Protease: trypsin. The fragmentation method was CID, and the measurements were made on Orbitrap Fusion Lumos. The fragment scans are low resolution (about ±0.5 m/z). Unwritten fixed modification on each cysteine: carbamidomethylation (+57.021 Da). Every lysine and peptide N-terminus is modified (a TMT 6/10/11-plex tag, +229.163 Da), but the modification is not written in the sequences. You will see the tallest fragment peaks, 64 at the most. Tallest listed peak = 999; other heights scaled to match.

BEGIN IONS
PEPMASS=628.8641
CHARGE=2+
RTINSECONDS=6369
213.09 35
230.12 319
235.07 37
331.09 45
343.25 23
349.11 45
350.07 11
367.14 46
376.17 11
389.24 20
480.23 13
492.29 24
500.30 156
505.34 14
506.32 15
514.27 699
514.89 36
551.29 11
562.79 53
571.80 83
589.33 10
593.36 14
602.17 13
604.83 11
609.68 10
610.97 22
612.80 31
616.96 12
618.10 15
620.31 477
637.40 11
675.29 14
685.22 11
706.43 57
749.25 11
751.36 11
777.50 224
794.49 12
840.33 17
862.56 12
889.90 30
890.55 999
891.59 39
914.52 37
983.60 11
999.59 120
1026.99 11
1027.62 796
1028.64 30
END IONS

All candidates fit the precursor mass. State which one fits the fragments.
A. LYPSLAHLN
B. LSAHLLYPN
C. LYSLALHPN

C (LYSLALHPN). Matched b and y ion counts: 6 for A, 9 for B and 16 for C.

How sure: 0.99
Assigned peaks: 213.09 is y2-NH3+, 230.12 is y2+, 343.25 is b1+, 349.11 is y3-H2O+, 367.14 is y3+, 514.27 is b7++, 562.79 is b8++, 620.31 is parent-H2O++, 706.43 is b4+, 777.50 is b5+, 890.55 is b6+, 891.59 is b6+ isotope, 914.52 is y8+, 999.59 is a7+, 1027.62 is b7+, 1028.64 is b7+ isotope